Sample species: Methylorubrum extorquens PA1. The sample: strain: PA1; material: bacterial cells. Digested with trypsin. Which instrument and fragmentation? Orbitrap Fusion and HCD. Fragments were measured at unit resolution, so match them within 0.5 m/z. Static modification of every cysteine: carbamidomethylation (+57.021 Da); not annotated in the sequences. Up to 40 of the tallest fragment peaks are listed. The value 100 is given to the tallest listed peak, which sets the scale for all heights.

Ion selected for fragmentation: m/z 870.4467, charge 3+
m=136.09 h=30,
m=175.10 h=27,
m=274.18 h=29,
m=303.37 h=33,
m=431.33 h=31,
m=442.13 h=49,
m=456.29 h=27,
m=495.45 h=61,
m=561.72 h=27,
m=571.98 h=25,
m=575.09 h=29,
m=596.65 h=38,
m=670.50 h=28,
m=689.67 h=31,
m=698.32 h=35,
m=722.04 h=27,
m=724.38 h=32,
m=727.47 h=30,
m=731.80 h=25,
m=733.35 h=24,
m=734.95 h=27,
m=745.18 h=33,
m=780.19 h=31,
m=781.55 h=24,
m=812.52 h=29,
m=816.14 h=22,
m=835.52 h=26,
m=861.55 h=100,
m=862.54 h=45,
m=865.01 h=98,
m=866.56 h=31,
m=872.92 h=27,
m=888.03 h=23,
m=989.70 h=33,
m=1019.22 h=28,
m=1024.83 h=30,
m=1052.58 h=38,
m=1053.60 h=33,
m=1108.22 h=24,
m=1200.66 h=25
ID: SRDCLAYWPSGTIIKPQYAVQR (0.90)
Modified residues: only the fixed ones; Calculated monoisotopic mass: 2608.3220 Da; Mass error: -1.4 ppm; Explained intensity: 39%; Cleavages seen: 6 of 21
Labelled peaks: y1 (175.10); y2 (303.37); y7 (861.55); y7++ (431.33); y8 (989.70); y8++ (495.45); y15++ (872.92); b7 (866.56); b8 (1052.58); b21+++ (812.52); y4-NH3 (456.29); y13-H2O++ (722.04); immonium Y (136.09); y7 isotope (862.54)